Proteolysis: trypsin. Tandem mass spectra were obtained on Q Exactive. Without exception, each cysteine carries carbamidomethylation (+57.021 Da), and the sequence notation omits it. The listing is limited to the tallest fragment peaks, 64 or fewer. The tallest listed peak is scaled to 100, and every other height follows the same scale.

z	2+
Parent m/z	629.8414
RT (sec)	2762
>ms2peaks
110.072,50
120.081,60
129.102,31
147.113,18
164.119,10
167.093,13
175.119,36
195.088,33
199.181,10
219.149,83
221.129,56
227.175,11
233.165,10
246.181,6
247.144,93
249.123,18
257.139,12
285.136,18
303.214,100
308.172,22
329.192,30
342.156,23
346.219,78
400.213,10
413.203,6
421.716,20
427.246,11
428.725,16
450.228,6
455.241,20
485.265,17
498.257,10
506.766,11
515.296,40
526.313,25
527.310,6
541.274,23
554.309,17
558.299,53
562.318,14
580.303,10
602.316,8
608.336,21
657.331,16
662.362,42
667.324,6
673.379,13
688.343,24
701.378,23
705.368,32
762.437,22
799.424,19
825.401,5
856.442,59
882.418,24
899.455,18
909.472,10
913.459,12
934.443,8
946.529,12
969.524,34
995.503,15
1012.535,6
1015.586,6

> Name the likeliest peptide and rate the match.
  VFIGHFPDK(+43.01)R [strong]

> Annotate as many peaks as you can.
imm(H): 110.07
imm(F): 120.08
int(GH-CO): 167.09
y1+: 175.12
int(GH): 195.09
a2+: 219.15
b2+: 247.14
int(HF-CO): 257.14
int(HF): 285.14
int(IGH): 308.17
y2-NH3+: 329.19
int(GHF): 342.16
y2+: 346.22
y6-NH3++: 413.20
y6++: 421.72
y7++: 450.23
int(FIGH): 455.24
y8-NH3++: 498.26
y8++: 506.77
a5+: 526.31
y4-NH3+: 541.27
b5+: 554.31
y4+: 558.30
y9++: 580.30
a6+: 673.38
y5-NH3+: 688.34
b6+: 701.38
y5+: 705.37
y6-NH3+: 825.40
y7-NH3+: 882.42
y7+: 899.46
b8+: 913.46
y8-NH3+: 995.50
y8+: 1012.54

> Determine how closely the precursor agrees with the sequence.
That is an error of +5.1 ppm, since the calculated m/z is 629.8382.

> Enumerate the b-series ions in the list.
b2, b5, b6 and b8.

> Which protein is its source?
phosphoenolpyruvate carboxykinase (GTP) (DPMN_174514, A0A9D4E6I1), residues 237 to 246.

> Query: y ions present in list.
y1, y2, y4, y5, y6, y7, y8 and y9.